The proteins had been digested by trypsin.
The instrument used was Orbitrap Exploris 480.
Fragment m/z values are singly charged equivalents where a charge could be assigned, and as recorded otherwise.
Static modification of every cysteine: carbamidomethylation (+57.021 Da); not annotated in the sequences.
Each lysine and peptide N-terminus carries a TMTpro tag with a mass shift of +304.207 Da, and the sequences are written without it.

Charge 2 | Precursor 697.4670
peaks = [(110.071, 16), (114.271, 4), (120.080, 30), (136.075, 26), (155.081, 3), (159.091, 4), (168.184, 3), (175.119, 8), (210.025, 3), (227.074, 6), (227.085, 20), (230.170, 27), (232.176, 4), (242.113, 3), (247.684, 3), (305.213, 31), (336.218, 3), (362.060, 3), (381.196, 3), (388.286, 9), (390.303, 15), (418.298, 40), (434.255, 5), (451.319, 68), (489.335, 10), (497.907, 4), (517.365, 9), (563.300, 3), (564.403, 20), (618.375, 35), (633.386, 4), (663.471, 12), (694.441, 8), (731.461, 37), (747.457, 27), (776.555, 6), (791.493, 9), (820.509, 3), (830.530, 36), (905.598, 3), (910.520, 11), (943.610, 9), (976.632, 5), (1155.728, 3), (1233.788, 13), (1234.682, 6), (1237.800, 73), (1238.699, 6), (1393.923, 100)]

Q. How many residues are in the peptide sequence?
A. It has 7 residues.

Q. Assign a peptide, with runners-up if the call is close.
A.
- LAELVIK (99%)

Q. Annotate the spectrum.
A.
* 305.213 = whole tag
* 390.303 = a1
* 418.298 = b1
* 451.319 = y1
* 489.335 = b2
* 564.403 = y2
* 618.375 = b3
* 663.471 = y3
* 731.461 = b4
* 776.555 = y4
* 830.530 = b5
* 905.598 = y5
* 943.610 = b6
* 976.632 = y6
* 1393.923 = precursor

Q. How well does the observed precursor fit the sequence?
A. Since the calculated m/z is 697.4673, the error works out to -0.5 ppm.